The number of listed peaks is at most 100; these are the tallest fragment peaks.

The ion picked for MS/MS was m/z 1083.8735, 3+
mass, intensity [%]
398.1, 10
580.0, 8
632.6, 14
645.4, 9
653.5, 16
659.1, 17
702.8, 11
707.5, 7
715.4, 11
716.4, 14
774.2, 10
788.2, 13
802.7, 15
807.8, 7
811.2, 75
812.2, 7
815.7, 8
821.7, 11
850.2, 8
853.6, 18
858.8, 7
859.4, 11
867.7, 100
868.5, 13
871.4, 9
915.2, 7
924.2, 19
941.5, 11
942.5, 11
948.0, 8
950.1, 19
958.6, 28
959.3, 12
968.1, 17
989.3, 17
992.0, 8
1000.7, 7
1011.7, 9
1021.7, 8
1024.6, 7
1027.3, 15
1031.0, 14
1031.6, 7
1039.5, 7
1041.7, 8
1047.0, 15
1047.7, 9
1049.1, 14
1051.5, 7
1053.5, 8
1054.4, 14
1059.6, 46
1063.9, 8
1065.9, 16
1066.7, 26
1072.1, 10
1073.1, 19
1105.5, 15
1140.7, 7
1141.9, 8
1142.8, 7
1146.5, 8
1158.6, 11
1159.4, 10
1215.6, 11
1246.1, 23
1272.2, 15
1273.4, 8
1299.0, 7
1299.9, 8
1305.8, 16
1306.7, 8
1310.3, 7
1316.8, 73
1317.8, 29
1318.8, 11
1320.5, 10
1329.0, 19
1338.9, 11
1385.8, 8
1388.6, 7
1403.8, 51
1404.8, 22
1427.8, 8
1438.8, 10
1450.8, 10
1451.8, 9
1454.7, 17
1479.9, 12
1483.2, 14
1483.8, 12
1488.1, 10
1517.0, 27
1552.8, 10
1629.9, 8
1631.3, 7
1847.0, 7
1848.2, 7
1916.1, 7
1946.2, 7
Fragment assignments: y6 = 632.6, y12 = 1316.8, y12++ = 659.1, y13 +S = 1403.8, y13++ = 702.8, y14 +L = 1517.0, y15 +L = 1629.9, y15++ = 815.7, y18++ +FWE = 1047.0, y21++ +HSL = 1215.6, y22++ +N = 1272.2, y23++ +L = 1329.0, y26++ +GGH = 1454.7, y27++ +G = 1483.2, y27+++ = 989.3, y28+++ +N = 1027.3, b7 = 707.5, b9 +NH = 958.6, b11 +SL = 1158.6, b11++ = 580.0, b12 +F = 1305.8, b12++ = 653.5, b14++ +WE = 811.2, b15++ +L = 867.7, b16 +L = 1847.0, b16++ = 924.2, b19++ +SPN = 1073.1, b27++ = 1488.1, y9-H2O = 1000.7, y13-H2O = 1385.8, b9-NH3 = 941.5, b11-H2O = 1140.7, b16-H2O++ = 915.2, b17-H2O = 1916.1, b11 iso1 = 1159.4, b12 iso1 = 1306.7, y12 iso1 = 1317.8, y13 iso1 = 1404.8, b16 iso1 = 1848.2
Putative peptide: [Carbamidomethyl]-NNGGGHLNHSLFWELLSPNSEEKGTVVEK
Estimated confidence: 0.50
Not ruled out: NNGGGH[Carbamidomethyl]LNHSLFWELLSPNSEEKGTVVEK (prob. 0.10)
Measured neutral mass: 3248.599 Da

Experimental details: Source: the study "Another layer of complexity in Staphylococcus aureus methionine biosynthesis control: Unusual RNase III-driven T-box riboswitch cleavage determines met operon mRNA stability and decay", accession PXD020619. Sample from Staphylococcus aureus subsp. aureus str. Newman. The proteins had been digested by trypsin. Fragmentation type: CID. Fragment masses are of low resolution, good to about 0.5 m/z.